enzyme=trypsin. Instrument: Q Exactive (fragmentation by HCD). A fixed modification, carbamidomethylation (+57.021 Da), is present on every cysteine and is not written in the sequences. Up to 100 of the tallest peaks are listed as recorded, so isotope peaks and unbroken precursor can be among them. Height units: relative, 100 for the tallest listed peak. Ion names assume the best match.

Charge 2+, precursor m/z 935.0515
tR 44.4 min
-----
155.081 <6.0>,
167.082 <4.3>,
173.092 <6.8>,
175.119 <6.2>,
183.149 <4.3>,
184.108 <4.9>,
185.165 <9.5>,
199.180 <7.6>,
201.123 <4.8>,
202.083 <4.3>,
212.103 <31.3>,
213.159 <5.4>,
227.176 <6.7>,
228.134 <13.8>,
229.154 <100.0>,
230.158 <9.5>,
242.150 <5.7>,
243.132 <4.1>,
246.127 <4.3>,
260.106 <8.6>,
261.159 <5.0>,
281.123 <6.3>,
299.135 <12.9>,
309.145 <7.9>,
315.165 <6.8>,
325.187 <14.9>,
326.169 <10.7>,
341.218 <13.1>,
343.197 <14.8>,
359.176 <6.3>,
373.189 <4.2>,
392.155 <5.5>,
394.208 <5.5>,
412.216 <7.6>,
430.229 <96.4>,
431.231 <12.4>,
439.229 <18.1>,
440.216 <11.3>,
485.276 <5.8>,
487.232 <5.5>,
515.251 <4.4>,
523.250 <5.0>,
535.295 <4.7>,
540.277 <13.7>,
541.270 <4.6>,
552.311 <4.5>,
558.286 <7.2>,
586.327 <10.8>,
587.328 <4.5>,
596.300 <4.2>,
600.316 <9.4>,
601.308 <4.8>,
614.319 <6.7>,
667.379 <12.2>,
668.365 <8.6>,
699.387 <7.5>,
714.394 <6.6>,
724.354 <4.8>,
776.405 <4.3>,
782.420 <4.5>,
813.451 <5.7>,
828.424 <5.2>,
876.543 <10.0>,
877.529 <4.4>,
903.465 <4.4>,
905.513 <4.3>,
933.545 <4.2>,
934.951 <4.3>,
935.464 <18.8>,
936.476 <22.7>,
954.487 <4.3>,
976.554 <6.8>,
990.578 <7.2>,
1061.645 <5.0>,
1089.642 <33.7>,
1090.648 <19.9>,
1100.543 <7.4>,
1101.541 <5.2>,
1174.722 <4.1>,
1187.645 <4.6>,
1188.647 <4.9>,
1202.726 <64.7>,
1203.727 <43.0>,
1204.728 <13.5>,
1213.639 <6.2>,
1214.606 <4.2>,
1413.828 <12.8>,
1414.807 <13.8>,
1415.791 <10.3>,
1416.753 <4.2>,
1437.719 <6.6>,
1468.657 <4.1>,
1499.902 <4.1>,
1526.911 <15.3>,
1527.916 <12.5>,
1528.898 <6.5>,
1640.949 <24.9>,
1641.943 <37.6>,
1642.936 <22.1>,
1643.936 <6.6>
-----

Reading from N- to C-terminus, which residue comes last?
Leucine or isoleucine, i.e. L/I.

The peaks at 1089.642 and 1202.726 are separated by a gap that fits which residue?
The two peaks differ by 113.084; this matches leucine or isoleucine (L/I), residue mass 113.084.

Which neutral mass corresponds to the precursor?
M = (m/z − 1.00728) × 2 = 1868.088 Da.

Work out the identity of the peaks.
229.154 → y2 +PI
343.197 → y3 +N
667.379 → y6 +PNI
1415.791 → y14
227.176 → b2 +LL
876.543 → b9
990.578 → b11 +GG
1089.642 → b12 +V
1202.726 → b13 +L
1413.828 → b15 +PN
1526.911 → b16 +I
1640.949 → b17 +N
325.187 → y3-H2O
326.169 → y3-NH3
976.554 → y10-NH3
813.451 → y17-NH3 2+
199.180 → a2
1061.645 → a12
228.134 → internal-AGV
242.150 → internal-LAG
341.218 → internal-LAGV
439.229 → internal-PNIN
230.158 → y2 13C
1090.648 → b12 13C
1203.727 → b13 13C
1204.728 → b13 13C2
1527.916 → b16 13C
1641.943 → b17 13C
1642.936 → b17 13C2
1643.936 → b17 13C3

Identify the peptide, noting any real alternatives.
LLAGVTIAHGGVLPNINPI
How sure: 99%